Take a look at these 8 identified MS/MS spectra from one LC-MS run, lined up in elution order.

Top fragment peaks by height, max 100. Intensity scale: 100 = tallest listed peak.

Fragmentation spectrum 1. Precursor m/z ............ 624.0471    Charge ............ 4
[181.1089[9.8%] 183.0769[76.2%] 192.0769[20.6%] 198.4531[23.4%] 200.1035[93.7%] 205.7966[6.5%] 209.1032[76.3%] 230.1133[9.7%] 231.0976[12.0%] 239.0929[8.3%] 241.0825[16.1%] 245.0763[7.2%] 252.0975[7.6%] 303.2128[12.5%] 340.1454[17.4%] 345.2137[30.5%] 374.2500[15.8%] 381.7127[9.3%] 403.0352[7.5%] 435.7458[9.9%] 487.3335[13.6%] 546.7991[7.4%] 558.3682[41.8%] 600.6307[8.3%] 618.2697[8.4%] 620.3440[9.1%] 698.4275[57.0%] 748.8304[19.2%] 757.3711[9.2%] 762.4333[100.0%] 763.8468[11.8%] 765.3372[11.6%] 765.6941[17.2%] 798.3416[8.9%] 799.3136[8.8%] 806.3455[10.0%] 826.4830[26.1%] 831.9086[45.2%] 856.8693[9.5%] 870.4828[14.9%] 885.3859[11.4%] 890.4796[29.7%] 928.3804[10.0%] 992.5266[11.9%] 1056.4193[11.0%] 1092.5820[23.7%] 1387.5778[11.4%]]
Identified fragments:
303.2128 y2
374.2500 y3
487.3335 y4
558.3682 y5
762.4333 y7
381.7127 y7 2+
890.4796 y8
1092.5820 y10
546.7991 y10 2+
200.1035 b2
698.4275 y7-CH4SO
826.4830 y8-CH4SO
183.0769 b2-NH3
230.1133 internal TQ
231.0976 internal ET
245.0763 internal ED
Hits:
#1 AQEEDETRGQQETTQGM[Oxidation]ALARK (0.90)
Precursor mass error: +1.3 ppm
Species: Sordaria macrospora

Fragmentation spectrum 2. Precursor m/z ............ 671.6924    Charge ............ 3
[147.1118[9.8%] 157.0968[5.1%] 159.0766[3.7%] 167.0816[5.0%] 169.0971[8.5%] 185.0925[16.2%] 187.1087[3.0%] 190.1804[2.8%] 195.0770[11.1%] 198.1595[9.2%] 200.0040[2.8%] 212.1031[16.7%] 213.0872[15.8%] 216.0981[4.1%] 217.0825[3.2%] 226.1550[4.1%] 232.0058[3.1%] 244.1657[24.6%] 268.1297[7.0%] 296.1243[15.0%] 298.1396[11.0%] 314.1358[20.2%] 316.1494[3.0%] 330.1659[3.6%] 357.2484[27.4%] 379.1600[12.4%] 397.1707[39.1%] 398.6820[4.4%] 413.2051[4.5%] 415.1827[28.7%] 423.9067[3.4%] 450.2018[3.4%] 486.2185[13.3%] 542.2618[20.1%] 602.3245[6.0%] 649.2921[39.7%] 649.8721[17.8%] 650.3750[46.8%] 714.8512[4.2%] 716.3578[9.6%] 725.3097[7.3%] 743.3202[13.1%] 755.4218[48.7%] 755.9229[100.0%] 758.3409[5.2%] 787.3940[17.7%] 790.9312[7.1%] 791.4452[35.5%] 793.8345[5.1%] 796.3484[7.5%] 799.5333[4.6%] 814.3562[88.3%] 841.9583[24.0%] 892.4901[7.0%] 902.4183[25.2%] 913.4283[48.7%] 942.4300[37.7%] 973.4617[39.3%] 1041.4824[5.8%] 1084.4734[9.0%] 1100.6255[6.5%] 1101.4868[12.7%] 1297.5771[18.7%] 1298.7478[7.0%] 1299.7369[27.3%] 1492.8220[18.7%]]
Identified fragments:
147.1118 y1
357.2484 y3
1100.6255 y10
1298.7478 y12
649.8721 y12 2+
755.4218 y14 2+
790.9312 y15 2+
913.4283 b9
1492.8220 y14-NH3
213.0872 b2-H2O
314.1358 b3-H2O
415.1827 b4-H2O
486.2185 b5-H2O
Hits:
#1 [Acetyl]-STTTAPNPTSSQGQKKPLK (0.85)
#2 something else (0.15)
Precursor mass error: +0.8 ppm
Species: Sordaria macrospora

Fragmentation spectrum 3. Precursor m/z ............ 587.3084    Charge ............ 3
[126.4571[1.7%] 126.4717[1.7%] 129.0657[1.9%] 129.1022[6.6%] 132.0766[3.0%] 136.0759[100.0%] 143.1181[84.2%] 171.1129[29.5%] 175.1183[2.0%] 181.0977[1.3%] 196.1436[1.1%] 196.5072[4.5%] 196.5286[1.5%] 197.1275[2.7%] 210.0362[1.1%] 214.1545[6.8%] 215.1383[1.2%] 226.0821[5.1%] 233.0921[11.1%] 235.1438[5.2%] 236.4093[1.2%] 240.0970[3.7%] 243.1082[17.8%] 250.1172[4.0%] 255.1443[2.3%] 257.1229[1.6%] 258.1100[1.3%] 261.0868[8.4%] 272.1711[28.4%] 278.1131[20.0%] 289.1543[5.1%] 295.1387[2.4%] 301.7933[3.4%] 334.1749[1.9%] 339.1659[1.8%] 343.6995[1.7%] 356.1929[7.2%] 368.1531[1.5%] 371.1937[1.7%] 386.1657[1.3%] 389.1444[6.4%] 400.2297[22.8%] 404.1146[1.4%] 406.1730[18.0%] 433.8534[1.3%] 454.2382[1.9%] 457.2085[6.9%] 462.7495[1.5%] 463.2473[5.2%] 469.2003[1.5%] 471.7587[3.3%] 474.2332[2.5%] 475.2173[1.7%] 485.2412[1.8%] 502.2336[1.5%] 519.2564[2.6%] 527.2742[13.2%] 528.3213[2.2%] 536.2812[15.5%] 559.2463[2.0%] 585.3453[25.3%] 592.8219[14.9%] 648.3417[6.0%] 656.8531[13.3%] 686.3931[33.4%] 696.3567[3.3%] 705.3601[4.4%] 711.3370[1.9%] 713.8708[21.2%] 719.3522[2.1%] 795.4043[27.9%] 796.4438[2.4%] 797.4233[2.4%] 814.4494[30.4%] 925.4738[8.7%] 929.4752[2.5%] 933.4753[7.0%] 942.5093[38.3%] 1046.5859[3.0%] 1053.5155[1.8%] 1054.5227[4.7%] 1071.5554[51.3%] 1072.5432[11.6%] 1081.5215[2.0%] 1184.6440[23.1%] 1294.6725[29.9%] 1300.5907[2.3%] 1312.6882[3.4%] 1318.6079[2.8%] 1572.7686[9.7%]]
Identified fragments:
175.1183 y1
272.1711 y2
400.2297 y3
528.3213 y4
585.3453 y5
686.3931 y6
343.6995 y6 2+
814.4494 y7
942.5093 y8
471.7587 y8 2+
1071.5554 y9
536.2812 y9 2+
1184.6440 y10
592.8219 y10 2+
1312.6882 y11
656.8531 y11 2+
713.8708 y12 2+
795.4043 y13 2+
171.1129 b2
334.1749 b3
255.1443 y2-NH3
796.4438 y7-H2O
797.4233 y7-NH3
925.4738 y8-NH3
462.7495 y8-H2O 2+
463.2473 y8-NH3 2+
1054.5227 y9-NH3
527.2742 y9-H2O 2+
1294.6725 y11-H2O
648.3417 y11-NH3 2+
705.3601 y12-NH3 2+
1572.7686 y13-NH3
559.2463 b5-NH3
143.1181 a2
240.0970 internal EQ-H2O
243.1082 internal NQ
250.1172 internal YN-CO
257.1229 internal QQ
258.1100 internal EQ
278.1131 internal YN
356.1929 internal NQI
368.1531 internal EQQ-H2O
371.1937 internal QIE
386.1657 internal EQQ
406.1730 internal YNQ
519.2564 internal YNQI
136.0759 Imm-Y
Hits:
#1 AVYNQIEQQTGKQPR (0.99)
Precursor mass error: +1.2 ppm
Species: Sordaria macrospora

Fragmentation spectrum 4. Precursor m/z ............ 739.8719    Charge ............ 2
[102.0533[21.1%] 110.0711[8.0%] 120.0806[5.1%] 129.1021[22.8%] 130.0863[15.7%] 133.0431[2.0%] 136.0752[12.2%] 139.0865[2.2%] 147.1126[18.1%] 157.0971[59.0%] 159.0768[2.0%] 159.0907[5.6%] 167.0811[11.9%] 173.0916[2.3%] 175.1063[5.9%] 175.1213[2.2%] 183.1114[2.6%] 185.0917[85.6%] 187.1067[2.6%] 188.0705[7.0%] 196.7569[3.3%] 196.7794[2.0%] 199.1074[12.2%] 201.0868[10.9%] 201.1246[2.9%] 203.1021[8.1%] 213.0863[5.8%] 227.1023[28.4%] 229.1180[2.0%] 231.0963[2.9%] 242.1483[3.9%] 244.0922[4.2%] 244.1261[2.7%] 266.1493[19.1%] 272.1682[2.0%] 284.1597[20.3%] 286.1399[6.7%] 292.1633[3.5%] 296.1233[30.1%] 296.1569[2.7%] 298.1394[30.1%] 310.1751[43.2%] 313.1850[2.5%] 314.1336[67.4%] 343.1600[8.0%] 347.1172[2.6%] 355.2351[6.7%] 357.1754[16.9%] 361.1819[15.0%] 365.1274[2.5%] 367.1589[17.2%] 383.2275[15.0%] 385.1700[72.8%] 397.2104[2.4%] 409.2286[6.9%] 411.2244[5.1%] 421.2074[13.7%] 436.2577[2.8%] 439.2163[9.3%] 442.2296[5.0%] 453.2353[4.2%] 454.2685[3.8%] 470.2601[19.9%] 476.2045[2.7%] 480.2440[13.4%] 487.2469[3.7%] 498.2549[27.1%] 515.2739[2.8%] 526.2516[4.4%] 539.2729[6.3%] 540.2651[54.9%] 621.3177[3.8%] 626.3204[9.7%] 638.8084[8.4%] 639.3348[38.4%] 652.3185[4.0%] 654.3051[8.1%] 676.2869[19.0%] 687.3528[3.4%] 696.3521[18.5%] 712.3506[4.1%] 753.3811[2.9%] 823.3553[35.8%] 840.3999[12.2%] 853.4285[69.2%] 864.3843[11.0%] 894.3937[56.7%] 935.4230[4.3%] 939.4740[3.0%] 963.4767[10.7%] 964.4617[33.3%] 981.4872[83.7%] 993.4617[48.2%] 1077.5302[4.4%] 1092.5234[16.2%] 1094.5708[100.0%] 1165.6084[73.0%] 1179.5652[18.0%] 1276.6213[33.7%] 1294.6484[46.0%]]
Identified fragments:
147.1126 y1
310.1751 y2
439.2163 y3
540.2651 y4
639.3348 y5
853.4285 y7
981.4872 y8
1094.5708 y9
1165.6084 y10
1294.6484 y11
696.3521 y12 2+
185.0917 b2
314.1336 b3
385.1700 b4
498.2549 b5
840.3999 b8
939.4740 b9
129.1021 y1-H2O
130.0863 y1-NH3
292.1633 y2-H2O
421.2074 y3-H2O
621.3177 y5-H2O
963.4767 y8-H2O
964.4617 y8-NH3
539.2729 y9-NH3 2+
687.3528 y12-H2O 2+
167.0811 b2-H2O
296.1233 b3-H2O
367.1589 b4-H2O
480.2440 b5-H2O
157.0971 a2
286.1399 a3
357.1754 a4
470.2601 a5
173.0916 internal EA-CO
183.1114 internal VT-H2O
199.1074 internal PE-CO
201.0868 internal EA
201.1246 internal VT
213.0863 internal TE-H2O
227.1023 internal PE
231.0963 internal TE
242.1483 internal LQ
244.0922 internal QD
298.1394 internal PEA
313.1850 internal ALQ
343.1600 internal QDV
411.2244 internal PEAL
442.2296 internal EALQ
654.3051 internal PEALQD
102.0533 Imm-E
136.0752 Imm-Y
Hits:
#1 SPEALQDVVTEYK (0.99)
Precursor mass error: -0.5 ppm
Species: Sordaria macrospora
Likely interfering peptide: TTPSVVAFAEDGER, charge 2, m/z 739.87; its peaks: b2 203.1021, y3 361.1819, y6 676.2869, y7 823.3553, y8 894.3937, y9 993.4617, y10 1092.5234, y11 1179.5652, y12 1276.6213

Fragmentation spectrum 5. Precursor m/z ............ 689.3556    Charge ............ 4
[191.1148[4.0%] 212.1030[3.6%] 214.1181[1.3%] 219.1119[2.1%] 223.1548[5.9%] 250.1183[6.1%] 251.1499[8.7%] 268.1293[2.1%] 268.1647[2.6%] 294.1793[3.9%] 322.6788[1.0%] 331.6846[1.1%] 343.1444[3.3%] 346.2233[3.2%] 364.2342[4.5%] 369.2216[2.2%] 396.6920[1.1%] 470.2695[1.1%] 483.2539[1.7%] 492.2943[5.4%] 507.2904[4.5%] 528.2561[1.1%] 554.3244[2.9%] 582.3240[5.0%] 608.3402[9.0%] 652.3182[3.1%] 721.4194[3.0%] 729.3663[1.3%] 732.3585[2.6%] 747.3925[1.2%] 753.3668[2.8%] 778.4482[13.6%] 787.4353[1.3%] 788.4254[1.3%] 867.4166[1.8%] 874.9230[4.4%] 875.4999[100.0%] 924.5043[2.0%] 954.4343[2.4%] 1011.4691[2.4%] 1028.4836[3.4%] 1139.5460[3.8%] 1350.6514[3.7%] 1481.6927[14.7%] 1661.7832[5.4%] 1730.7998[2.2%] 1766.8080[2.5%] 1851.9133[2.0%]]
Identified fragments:
294.1793 y2
507.2904 y5
608.3402 y6
721.4194 y7
778.4482 y8
875.4999 y9
251.1499 b2
364.2342 b3
492.2943 b4
652.3182 b5
753.3668 b6
867.4166 b8
954.4343 b9
1011.4691 b10
1139.5460 b11
1350.6514 b13
1481.6927 b14
1766.8080 b17
346.2233 b3-H2O
396.6920 b7-H2O 2+
732.3585 b14-H2O 2+
1661.7832 b16-H2O
874.9230 b17-H2O 2+
223.1548 a2
212.1030 internal PN
214.1181 internal GGV
268.1647 internal IPG
343.1444 internal PNM
483.2539 internal PGITGG
Hits:
#1 HIIQC[Carbamidomethyl]TGGSGKPNMPTSIPGITGGVFK (0.99)
Precursor mass error: -2.2 ppm
Species: Sordaria macrospora

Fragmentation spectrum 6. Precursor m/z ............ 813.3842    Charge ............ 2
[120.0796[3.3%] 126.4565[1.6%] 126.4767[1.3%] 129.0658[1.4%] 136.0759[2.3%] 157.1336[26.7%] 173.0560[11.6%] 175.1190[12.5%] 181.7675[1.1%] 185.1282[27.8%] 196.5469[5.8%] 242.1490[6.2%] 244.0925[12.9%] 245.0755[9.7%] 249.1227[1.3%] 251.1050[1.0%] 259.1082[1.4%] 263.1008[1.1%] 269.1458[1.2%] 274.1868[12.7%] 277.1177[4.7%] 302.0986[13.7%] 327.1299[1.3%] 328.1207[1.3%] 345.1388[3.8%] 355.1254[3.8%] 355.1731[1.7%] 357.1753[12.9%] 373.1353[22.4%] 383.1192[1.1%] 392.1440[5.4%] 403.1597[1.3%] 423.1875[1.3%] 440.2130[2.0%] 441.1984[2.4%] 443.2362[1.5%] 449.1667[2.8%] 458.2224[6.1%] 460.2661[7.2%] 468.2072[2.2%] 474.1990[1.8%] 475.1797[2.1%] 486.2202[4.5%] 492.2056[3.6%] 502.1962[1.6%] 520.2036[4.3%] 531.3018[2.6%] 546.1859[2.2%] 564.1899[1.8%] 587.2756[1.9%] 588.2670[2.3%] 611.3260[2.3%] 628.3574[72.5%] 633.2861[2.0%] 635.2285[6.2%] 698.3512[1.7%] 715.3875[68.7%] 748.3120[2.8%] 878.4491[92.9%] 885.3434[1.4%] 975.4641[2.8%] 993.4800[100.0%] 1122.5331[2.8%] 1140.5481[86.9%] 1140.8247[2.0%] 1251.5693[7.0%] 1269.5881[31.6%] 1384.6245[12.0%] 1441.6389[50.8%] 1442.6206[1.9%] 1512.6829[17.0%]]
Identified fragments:
175.1190 y1
274.1868 y2
460.2661 y3
531.3018 y4
628.3574 y5
715.3875 y6
878.4491 y7
993.4800 y8
1140.5481 y9
1269.5881 y10
1384.6245 y11
1441.6389 y12
1512.6829 y13
185.1282 b2
242.1490 b3
357.1753 b4
486.2202 b5
633.2861 b6
748.3120 b7
443.2362 y3-NH3
611.3260 y5-NH3
698.3512 y6-NH3
975.4641 y8-H2O
1122.5331 y9-H2O
1251.5693 y10-H2O
468.2072 b5-H2O
157.1336 a2
458.2224 a5
129.0658 internal AG
173.0560 internal GD
244.0925 internal AGD
245.0755 internal DE
249.1227 internal EF-CO
259.1082 internal EF-H2O
263.1008 internal FD
277.1177 internal EF
302.0986 internal GDE
355.1731 internal PAW
373.1353 internal AGDE
392.1440 internal DEF
449.1667 internal GDEF
120.0796 Imm-F
136.0759 Imm-Y
Hits:
#1 IAGDEFDYSPAWVR (0.99)
Precursor mass error: +1.0 ppm
Species: Sordaria macrospora

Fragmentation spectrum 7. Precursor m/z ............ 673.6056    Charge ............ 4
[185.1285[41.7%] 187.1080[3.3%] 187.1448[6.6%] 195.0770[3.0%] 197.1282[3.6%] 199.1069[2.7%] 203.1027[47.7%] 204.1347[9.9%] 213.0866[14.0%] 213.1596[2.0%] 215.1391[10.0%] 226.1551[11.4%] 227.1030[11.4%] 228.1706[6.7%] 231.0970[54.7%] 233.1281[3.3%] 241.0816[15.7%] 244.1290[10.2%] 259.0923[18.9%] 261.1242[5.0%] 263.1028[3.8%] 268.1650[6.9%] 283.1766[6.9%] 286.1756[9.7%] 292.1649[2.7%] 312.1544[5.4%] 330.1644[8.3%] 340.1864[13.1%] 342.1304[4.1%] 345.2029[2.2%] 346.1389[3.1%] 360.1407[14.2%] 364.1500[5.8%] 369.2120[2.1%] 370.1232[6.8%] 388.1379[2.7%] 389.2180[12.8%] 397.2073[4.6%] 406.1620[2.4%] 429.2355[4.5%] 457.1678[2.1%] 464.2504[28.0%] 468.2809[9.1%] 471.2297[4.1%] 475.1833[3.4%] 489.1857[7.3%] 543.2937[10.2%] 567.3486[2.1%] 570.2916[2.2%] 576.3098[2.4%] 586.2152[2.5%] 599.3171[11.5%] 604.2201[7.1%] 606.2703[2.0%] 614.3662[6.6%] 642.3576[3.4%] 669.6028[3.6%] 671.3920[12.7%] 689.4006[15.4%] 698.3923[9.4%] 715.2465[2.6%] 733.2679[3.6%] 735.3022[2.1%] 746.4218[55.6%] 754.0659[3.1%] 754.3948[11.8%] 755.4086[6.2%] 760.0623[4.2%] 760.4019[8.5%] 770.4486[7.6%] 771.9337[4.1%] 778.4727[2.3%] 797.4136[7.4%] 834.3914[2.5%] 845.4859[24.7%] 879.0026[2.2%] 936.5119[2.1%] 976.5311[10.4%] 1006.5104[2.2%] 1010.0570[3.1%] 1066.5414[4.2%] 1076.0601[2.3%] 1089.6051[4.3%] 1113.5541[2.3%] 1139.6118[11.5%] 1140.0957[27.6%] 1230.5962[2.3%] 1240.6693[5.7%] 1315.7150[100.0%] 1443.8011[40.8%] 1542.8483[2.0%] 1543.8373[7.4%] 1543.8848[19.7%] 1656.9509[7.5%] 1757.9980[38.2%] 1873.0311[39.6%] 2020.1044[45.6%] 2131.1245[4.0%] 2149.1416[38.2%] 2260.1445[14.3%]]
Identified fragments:
204.1347 y2
464.2504 y4
689.4006 y6
345.2029 y6 2+
746.4218 y7
845.4859 y8
976.5311 y9
1089.6051 y10
1315.7150 y12
1443.8011 y13
1542.8483 y14
771.9337 y14 2+
879.0026 y16 2+
936.5119 y17 2+
1010.0570 y18 2+
185.1285 b2
286.1756 b3
187.1080 y2-NH3
2131.1245 y19-NH3
2260.1445 y20-NH3
268.1650 b3-H2O
397.2073 b4-H2O
1230.5962 b11-H2O
283.1766 internal GPK
312.1544 internal DTL-H2O
330.1644 internal DTL
340.1864 internal PEL
342.1304 internal TEE-H2O
346.1389 internal FDT-H2O
360.1407 internal TEE
364.1500 internal FDT
370.1232 internal EEE-H2O
388.1379 internal EEE
389.2180 internal KPY
406.1620 internal EEF
429.2355 internal DTLV
468.2809 internal KPEL
471.2297 internal PELM
489.1857 internal TEEE
570.2916 internal PELMV
614.3662 internal PKPYK
Hits:
#1 ALTEEEFDTLVKPELMVGPKPYKG (0.99)
Precursor mass error: +2.1 ppm
Species: Sordaria macrospora

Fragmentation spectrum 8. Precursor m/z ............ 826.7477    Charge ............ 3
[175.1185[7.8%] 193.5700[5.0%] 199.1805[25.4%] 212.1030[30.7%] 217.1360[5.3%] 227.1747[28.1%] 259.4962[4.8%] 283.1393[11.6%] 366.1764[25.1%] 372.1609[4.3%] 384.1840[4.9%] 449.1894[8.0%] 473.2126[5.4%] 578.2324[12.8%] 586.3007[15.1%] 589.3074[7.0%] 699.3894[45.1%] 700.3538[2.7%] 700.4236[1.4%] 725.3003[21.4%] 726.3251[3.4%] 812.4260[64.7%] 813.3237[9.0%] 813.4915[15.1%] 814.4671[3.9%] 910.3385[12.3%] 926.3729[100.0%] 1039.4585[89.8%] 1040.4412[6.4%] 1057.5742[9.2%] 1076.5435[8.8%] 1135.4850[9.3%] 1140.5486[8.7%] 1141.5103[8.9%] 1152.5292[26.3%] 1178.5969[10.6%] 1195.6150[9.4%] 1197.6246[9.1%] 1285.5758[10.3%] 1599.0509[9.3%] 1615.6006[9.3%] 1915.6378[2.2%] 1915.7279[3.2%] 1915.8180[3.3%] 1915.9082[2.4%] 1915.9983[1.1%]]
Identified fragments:
175.1185 y1
449.1894 y3
578.2324 y4
725.3003 y5
926.3729 y7
1039.4585 y8
1152.5292 y9
227.1747 b2
699.3894 b7
199.1805 a2
212.1030 internal PN
283.1393 internal PNA
384.1840 internal PNAT
Hits:
#1 IILC[Carbamidomethyl]AGAIPNATMLLNSFENC[Carbamidomethyl]R (0.90)
Precursor mass error: -0.7 ppm
Species: Sordaria macrospora

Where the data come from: Species: Sordaria macrospora. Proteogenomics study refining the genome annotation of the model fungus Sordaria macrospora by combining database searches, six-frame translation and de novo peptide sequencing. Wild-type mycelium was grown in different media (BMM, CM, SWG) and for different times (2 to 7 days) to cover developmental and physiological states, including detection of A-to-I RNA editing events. Experimental condition: strain: R19027 (wild type); genotype: wild type; genome: PRJNA391581; material: mycelium; time: 7 days; medium: BMM liquid medium; method: trypsin digestion, pH 8. Proteolysis was carried out with trypsin.